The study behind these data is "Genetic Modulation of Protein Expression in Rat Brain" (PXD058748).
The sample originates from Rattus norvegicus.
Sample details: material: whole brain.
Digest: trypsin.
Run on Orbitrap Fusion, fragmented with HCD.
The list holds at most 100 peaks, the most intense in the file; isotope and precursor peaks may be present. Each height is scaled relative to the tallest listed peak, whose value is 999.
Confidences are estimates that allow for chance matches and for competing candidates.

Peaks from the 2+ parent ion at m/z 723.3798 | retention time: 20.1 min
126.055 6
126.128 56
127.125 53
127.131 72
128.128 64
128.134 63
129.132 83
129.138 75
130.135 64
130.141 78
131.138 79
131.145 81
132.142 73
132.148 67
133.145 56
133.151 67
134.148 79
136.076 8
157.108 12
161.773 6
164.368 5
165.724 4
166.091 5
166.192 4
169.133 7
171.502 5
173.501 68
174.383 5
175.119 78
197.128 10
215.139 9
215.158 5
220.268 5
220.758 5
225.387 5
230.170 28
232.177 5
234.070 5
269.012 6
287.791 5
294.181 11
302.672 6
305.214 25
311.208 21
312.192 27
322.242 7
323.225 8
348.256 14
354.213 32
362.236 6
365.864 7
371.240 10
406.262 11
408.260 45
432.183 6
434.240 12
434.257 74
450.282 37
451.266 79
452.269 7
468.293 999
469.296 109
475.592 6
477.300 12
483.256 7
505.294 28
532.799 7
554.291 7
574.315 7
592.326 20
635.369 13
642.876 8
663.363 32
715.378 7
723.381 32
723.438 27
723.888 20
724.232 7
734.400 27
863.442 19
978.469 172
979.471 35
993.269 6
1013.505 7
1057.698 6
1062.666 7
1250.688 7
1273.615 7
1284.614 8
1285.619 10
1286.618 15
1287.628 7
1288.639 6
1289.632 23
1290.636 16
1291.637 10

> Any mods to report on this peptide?
Yes, a TMTpro tag on the N-terminus.

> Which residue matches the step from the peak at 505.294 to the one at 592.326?
The residue mass of serine (S) is 87.032, which matches the gap of 87.032.

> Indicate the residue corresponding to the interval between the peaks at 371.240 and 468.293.
The separation is 97.053, consistent with proline (P) at residue mass 97.053.

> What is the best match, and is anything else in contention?
[+304.2071]-EASAAEDPPVR
Chance of being right: 99%

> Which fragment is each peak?
468.293 y4, 978.469 b7, 469.296 y4 isotope, 129.132 tag reporter, 131.145 tag reporter, 134.148 tag reporter, 131.138 tag reporter, 451.266 y4-NH3, 130.141 tag reporter, 175.119 y1, 129.138 tag reporter, 434.257 b1, 132.142 tag reporter, 127.131 tag reporter, 132.148 tag reporter, 133.151 tag reporter, 128.128 tag reporter, 130.135 tag reporter, 128.134 tag reporter, 126.128 tag reporter, 133.145 tag reporter, 127.125 tag reporter, 450.282 y4-H2O, 979.471 b7 isotope, 354.213 y3-NH3, 663.363 b4, 723.381 precursor 2+, 505.294 b2, 734.400 b5, 305.214 intact tag, 723.888 precursor 2+ isotope, 592.326 b3, 863.442 b6, 635.369 a4, 157.108 y1-H2O, 477.300 a2, 294.181 internal PPV, 406.262 a1, 371.240 y3, 197.128 internal PV, 574.315 b3-H2O, 169.133 internal PV-CO, 452.269 y4-NH3 isotope

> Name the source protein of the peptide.
Basement membrane-specific heparan sulfate proteoglycan core protein (Lama1, D4A409), residues 2226 to 2236; number of other genes with the same peptide: 1.

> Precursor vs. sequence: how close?
Taking 723.3814 as the calculated m/z, the error equals -2.2 ppm.